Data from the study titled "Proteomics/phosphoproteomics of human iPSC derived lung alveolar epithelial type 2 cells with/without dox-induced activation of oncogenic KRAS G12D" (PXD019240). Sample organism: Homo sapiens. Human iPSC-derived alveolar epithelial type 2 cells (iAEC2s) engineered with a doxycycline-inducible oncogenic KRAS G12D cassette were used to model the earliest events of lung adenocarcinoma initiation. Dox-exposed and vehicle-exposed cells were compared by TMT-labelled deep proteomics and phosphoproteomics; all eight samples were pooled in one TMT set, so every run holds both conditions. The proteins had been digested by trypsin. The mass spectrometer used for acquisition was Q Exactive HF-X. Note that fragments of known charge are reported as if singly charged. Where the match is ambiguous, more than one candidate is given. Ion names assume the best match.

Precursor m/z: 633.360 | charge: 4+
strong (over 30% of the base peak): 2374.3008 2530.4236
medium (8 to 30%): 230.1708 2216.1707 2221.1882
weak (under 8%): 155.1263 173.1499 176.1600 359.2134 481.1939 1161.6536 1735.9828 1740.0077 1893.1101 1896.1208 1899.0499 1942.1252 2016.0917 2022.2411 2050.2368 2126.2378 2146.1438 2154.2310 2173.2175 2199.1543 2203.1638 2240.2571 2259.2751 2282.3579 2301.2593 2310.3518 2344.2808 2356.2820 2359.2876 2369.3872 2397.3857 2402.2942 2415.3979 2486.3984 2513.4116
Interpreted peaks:
481.1939: y4
1942.1252: y11
359.2134: b1 +[+229.1629]-E
1161.6536: b6
2050.2368: b10
2310.3518: b12 +PY
2397.3857: b13 +S
2022.2411: a10
2282.3579: a12
2369.3872: a13
2530.4236: parent
230.1708: intact tag
Peptide: [+229.1629]-ETEK[+229.1629]SQSSK[+229.1629]K[+229.1629]PYSD (90%)
Modifications: a TMT 6/10/11-plex tag on the N-terminus, a TMT 6/10/11-plex tag on K4, a TMT 6/10/11-plex tag on K9 and a TMT 6/10/11-plex tag on K10
Chemical formula: C99[13C]16H188N22[15N]4O36
Theoretical neutral mass: 2529.4098 Da
Explained intensity: 44%
Bonds covered: 6 of 13
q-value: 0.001
Protein match: Glucosamine-6-phosphate deaminase 1 (GNPDA1, P46926)
Residues: 276-289
Protein's organism: Homo sapiens
Measured neutral mass: 2529.411 Da